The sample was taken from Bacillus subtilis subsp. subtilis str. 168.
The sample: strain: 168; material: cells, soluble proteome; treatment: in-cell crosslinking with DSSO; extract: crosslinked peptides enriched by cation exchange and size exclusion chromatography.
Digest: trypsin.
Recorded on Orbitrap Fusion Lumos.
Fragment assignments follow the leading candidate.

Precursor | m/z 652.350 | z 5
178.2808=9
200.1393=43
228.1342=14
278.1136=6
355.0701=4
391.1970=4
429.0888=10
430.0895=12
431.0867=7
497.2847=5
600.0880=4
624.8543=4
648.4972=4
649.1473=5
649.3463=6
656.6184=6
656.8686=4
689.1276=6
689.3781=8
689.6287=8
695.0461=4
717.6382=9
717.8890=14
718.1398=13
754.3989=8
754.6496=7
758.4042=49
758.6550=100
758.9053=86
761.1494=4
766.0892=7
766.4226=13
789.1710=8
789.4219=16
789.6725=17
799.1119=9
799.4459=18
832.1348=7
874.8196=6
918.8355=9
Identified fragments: y19+++ at 766.0892 | y20+++ +V at 799.1119 | y21+++ +V at 832.1348 | y22+++ +Q at 874.8196 | b2 +NI at 228.1342 | b3 +Y at 391.1970 | a2 at 200.1393 | y19+++ isotope at 766.4226 | y20+++ isotope at 799.4459
Proposed peptides: {"NIYNMQVVTIPTNRPVVRDDRPDLIYR": "90%"}
Formula: C143H233N43O42S; Monoisotopic mass: 3256.7139 Da; Bond coverage: 6 of 26; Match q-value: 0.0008; Organism: Bacillus subtilis; Measured neutral mass: 3256.714 Da; Residues the ladder does not order: N1-I2, N4-M5, T9-R27